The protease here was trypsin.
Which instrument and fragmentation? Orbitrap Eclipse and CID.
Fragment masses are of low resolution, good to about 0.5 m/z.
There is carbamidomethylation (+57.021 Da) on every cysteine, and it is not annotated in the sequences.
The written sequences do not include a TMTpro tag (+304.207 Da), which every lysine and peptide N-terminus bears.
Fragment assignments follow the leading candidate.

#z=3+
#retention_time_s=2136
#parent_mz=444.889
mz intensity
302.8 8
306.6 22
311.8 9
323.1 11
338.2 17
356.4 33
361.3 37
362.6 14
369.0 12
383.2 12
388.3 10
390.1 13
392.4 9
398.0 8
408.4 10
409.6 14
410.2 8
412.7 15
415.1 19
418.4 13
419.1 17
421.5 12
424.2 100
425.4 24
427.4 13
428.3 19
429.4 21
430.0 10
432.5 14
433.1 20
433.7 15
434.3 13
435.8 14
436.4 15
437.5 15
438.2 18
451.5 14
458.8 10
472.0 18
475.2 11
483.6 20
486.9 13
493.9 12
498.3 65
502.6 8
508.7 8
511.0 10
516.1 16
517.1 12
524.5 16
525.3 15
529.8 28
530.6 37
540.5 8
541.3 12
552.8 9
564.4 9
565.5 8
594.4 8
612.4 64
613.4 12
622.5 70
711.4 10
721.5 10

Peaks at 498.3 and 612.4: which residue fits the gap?
The interval measures 114.1 and matches asparagine (N), residue mass 114.0.

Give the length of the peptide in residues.
A total of 8 residues.

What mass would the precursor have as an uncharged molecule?
1331.645 Da; that is (m/z − 1.00728) times 3.

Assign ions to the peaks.
mz,ion
338.2,y2
498.3,y3
612.4,y4
711.4,y5
356.4,y5^2+
622.5,b3
721.5,b4
361.3,b4^2+
418.4,b5^2+
594.4,a3
613.4,y4 isotope

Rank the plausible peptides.
TSEVNCYR (confidence 90%)

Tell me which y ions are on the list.
y2, y3, y4 and y5.

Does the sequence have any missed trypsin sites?
None were missed.

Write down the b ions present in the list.
b3, b4 and b5.

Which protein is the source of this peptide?
CCHC-type zinc finger nucleic acid binding protein (Cnbp, P53996), residues 154 to 161.